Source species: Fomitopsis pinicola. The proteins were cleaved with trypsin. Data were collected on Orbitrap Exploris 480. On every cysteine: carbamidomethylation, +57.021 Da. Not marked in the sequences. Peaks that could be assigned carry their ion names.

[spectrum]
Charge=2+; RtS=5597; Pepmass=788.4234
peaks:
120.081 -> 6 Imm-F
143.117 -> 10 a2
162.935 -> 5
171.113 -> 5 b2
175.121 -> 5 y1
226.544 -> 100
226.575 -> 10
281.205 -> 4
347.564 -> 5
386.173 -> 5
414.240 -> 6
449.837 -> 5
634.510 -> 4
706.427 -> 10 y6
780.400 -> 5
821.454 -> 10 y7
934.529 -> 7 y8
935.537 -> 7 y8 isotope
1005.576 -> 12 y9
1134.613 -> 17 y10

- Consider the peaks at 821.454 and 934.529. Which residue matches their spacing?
  It works out to 113.075, which fits leucine or isoleucine (L/I) (residue mass 113.084).

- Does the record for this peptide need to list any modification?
  Nope.

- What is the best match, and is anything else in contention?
  GLDGVEALDGTIFLR
ID confidence: near certain, 99%
Other possibilities: none close

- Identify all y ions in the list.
  y1, y6, y7, y8, y9 and y10.